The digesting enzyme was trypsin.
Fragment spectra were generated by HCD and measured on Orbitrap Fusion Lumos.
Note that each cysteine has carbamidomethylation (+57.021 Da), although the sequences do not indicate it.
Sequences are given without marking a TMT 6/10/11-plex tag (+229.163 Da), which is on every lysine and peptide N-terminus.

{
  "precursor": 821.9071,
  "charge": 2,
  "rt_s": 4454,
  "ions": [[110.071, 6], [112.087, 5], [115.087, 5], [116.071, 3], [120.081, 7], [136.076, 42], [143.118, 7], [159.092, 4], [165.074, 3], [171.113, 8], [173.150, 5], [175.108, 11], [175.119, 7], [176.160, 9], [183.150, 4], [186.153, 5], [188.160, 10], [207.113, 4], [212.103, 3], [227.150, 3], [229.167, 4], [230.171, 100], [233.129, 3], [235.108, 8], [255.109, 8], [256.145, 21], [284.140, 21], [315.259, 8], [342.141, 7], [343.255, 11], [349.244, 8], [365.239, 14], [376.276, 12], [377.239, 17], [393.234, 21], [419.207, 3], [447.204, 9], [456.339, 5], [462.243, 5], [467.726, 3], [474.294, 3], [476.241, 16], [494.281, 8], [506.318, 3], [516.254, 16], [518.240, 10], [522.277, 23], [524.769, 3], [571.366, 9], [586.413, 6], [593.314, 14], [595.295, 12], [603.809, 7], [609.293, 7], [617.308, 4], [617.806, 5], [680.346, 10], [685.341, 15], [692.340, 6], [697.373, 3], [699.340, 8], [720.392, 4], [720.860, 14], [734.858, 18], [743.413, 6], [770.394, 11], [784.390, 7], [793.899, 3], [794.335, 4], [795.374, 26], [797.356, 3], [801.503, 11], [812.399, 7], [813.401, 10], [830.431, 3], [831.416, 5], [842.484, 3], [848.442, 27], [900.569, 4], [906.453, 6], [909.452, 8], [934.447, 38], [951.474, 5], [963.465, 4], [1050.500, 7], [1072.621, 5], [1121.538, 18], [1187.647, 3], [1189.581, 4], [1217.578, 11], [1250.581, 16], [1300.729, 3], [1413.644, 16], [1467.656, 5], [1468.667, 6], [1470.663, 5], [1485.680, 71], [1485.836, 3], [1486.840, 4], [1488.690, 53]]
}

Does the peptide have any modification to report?
No reportable modification.

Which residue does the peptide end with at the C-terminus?
Glycine (G).

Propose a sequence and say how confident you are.
  YEASDRPWYAVG - 0.99

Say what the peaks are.
112.087 = imm. R-NH3; 136.076 = imm. Y; 159.092 = imm. W; 175.108 = y2; 230.171 = tag ion; 365.239 = a1; 393.234 = b1; 447.204 = PWY internal; 467.726 = b6-NH3++; 476.241 = b6++; 494.281 = a2; 516.254 = b7-NH3++; 518.240 = PWYA internal; 522.277 = b2; 524.769 = b7++; 593.314 = b3; 609.293 = b8-NH3++; 617.308 = PWYAV internal; 617.806 = b8++; 680.346 = b4; 692.340 = y6; 699.340 = b9++; 734.858 = b10++; 784.390 = b11++; 795.374 = b5; 813.401 = precursor-NH3++; 831.416 = y7-NH3; 848.442 = y7; 934.447 = b6-NH3; 951.474 = b6; 963.465 = y8; 1050.500 = y9; 1121.538 = y10; 1217.578 = b8-NH3; 1250.581 = y11

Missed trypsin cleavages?
There are none.

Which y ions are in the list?
y2, y6, y7, y8, y9, y10 and y11.

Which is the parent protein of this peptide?
HAD-superfamily subfamily IA (Synpcc7942_2346, Q31KP3), residues 206 to 217 (not unique: other genes encoding it, 2).